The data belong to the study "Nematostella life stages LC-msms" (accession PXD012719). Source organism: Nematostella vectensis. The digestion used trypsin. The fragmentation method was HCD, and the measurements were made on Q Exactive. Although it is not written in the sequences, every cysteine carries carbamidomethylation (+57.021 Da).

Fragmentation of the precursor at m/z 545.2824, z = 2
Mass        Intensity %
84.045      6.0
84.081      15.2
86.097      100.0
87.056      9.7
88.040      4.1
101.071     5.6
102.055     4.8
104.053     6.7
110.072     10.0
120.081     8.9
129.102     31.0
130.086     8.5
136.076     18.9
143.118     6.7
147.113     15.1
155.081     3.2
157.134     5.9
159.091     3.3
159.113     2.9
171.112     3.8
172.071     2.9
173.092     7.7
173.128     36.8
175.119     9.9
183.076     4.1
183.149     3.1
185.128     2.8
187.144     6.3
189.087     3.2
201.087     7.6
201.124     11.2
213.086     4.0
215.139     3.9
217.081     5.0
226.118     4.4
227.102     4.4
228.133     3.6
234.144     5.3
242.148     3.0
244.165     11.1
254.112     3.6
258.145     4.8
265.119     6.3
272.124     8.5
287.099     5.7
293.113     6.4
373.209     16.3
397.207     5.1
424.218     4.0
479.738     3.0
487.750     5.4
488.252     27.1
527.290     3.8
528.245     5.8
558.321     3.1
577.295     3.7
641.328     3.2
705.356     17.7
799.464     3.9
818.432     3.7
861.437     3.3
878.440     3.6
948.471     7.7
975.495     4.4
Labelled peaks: 84.045: imm(E-18), 84.081: imm(K-17), 86.097: imm(L/I), 102.055: a1, 120.081: imm(F), 129.102: y1-18, 130.086: y1-17, 147.113: y1, 173.092: a2, 183.076: b2-18, 201.087: b2, 242.148: ALG internal, 254.112: b3-18, 258.145: y2-18, 272.124: b3, 373.209: y3, 424.218: b5-18, 577.295: y5, 705.356: y7, 818.432: y8
Likeliest peptide: EAALGAGFPEK
Conf.: 99%
Modifications: none | Chemical formula: C49H76N12O16 | Matched intensity: 48% | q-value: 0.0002 | From protein: Trifunctional enzyme subunit beta, mitochondrial (NEMVEDRAFT_v1g120584, A7SJI9) | Taxon: Nematostella vectensis | Residues the ladder does not order: E1-A2, G5-A6, G7-F8, P9-E10